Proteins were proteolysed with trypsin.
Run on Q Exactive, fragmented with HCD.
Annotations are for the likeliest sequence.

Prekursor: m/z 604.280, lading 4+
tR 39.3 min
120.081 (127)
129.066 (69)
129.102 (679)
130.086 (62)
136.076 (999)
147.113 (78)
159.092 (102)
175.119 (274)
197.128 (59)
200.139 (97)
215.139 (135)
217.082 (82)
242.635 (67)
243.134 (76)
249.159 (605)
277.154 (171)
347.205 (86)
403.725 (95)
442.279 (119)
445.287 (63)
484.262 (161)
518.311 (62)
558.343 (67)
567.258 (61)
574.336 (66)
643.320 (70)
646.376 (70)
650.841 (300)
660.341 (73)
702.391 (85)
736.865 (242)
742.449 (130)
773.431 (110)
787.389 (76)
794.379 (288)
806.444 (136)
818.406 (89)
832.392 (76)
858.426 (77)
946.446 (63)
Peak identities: 175.119 y1+ +R, 445.287 y4+ +AAK, 574.336 y5+ +E, 702.391 y6+ +Q, 773.431 y7+ +A, 660.341 b5+, 832.392 b7+ +GD, 643.320 b5-NH3+, 200.139 a2+, 120.081 Imm-F, 136.076 Imm-Y, 159.092 Imm-W
Rank 1: NIRFEGDN[Deamidated]YSEEWAQEAAKR [moderate, 80%] or NIRFEGDNYSEEWAQEAAKR picked at isotope +1 [very low, 5%]
Either deamidation, or the instrument picked a heavier isotope.